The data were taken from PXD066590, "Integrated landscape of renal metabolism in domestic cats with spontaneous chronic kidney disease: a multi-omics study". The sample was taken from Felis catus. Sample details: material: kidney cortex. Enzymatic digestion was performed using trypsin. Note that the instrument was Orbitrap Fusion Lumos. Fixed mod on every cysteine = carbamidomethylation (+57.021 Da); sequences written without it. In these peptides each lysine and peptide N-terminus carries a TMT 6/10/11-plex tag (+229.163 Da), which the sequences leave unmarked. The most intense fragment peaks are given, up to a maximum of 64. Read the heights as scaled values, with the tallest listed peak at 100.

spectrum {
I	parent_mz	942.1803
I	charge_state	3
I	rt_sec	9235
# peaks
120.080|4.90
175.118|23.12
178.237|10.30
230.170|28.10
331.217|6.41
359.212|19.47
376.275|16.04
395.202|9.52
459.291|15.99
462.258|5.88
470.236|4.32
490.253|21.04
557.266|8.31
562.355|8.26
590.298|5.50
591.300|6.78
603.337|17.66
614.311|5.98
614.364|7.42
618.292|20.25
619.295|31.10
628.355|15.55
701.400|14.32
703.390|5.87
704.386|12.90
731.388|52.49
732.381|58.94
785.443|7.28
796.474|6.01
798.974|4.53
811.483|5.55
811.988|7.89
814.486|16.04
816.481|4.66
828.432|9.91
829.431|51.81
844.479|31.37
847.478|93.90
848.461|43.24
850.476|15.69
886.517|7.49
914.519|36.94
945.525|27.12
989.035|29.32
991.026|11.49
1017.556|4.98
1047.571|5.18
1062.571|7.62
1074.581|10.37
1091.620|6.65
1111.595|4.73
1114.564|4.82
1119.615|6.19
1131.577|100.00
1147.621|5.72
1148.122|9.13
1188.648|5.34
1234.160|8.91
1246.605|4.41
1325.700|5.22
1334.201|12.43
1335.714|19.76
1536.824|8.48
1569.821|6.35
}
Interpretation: EMIQLPGTRPILDPADFLGLQDR
P(correct): 99%
PTMs: only the fixed ones
Formula: C123[13C]4H207N32[15N]O37S
Mass error: +1.2 ppm
Share of listed intensity explained: 51%
Cleavages seen: 12 of 22
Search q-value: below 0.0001
Protein match: NADPH:adrenodoxin oxidoreductase, mitochondrial (FDXR, A0ABI8AL56)
Neutral mass: 2823.519 Da
Order not fixed by the main ion series: P6-R9, P10-L12, P14-D16, L18-G19, L20-D22
Fragment assignments: 120.080: immonium F, 175.118: y1+, 230.170: intact tag, 331.217: a1+, 359.212: b1+, 462.258: a2+, 490.253: b2+, 603.337: b3+, 628.355: b9++, 731.388: b4+, 816.481: a5+, 844.479: b5+, 847.478: b13++, 848.461: y7+, 989.035: b16++, 991.026: y18++, 1047.571: y19++, 1062.571: b17++, 1111.595: y20++, 1131.577: y10+, 1147.621: b19++, 1148.122: b19++ M+1, 1246.605: y11+, 1325.700: b22++, 1569.821: y14+